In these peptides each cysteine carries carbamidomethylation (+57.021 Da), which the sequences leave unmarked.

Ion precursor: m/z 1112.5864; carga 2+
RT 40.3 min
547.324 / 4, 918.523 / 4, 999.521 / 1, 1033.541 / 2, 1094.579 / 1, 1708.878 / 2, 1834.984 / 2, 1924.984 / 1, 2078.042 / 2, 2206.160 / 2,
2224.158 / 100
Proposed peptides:
1. LSVTDGGVTTLFN[Deamidated]GTGRPGVFK (strong)
Modifications: deamidation on N13; Elemental formula: C99H158N26O32; Theoretical neutral mass: 2223.1535 Da; Share of listed intensity explained: 95%; Bond coverage: 6 of 21; Source protein: Penicillin-binding protein (CCNA_02190, A0A0H3CA22); Protein positions: 509-530; Organism: Caulobacter vibrioides; Order not shown by the fragments: L1-V3, T4-D5, G6-F12, G14-R17, P18-F21
Fragment annotation:
2224.158	precursor
547.324	y5
918.523	y9
1033.541	y10
2078.042	b21
1708.878	y17
1924.984	y19

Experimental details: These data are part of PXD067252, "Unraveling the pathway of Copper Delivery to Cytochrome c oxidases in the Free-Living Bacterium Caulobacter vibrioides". Organism(s): Caulobacter vibrioides NA1000. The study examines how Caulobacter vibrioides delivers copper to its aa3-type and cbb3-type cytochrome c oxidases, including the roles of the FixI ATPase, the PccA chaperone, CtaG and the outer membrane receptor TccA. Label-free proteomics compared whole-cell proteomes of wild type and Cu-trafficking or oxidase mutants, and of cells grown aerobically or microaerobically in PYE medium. Conditions of this sample: strain: NA1000; material: whole cells. Protease used: trypsin. Instrument of acquisition: timsTOF Pro.